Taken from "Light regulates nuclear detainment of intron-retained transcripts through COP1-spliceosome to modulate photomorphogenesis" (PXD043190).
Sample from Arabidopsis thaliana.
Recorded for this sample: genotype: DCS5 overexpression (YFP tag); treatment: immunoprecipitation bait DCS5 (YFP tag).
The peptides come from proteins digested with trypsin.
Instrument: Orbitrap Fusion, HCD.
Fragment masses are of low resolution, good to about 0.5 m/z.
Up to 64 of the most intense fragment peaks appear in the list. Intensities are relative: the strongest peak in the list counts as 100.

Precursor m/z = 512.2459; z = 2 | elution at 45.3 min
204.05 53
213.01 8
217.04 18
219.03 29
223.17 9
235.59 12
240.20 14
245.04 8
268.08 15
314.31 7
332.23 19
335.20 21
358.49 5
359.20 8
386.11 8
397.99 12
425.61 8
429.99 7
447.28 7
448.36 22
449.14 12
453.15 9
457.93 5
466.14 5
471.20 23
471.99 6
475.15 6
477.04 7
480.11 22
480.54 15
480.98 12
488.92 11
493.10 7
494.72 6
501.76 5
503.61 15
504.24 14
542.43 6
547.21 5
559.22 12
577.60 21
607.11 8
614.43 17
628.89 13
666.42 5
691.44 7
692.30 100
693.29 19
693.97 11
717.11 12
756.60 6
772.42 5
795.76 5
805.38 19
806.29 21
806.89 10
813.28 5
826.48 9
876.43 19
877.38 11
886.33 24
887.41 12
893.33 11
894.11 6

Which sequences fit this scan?
- M(+15.99)AIDELMGK (99%)

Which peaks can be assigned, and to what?
692.30,y6
204.05,y2
219.03,b2
448.36,y4
335.20,y3
332.23,b3
876.43,y8
805.38,y7
693.29,y6+i
447.28,b4

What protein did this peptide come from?
Protein PLASTID MOVEMENT IMPAIRED 1 (PMI1, Q9C8E6), residues 594 to 602; it is shared, with other genes numbering 2.